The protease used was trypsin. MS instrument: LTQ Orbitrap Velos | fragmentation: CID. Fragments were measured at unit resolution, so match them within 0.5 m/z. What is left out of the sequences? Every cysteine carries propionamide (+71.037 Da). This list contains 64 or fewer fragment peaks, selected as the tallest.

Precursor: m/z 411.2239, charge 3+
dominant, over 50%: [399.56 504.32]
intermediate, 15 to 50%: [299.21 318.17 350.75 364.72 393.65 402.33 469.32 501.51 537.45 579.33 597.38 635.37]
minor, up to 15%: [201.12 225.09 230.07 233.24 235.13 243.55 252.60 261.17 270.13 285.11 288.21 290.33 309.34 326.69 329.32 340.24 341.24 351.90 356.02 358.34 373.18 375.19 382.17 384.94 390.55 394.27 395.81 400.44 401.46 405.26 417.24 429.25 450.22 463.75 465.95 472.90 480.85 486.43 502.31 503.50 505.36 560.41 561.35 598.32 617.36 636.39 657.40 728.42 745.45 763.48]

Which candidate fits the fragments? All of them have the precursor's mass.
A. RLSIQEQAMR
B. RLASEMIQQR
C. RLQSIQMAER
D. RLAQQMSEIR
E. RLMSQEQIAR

Select D (RLAQQMSEIR).

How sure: 99%
Ion assignments:
504.32 y4
364.72 b6++
597.38 b5
299.21 b5++
635.37 y5
469.32 b4
318.17 y5++
579.33 b5-H2O
373.18 y6-H2O++
235.13 b4++
617.36 y5-H2O
382.17 y6++
341.24 b3
288.21 y2
417.24 y3
728.42 b6
505.36 y4 isotope
598.32 b5 isotope
636.39 y5 isotope
763.48 y6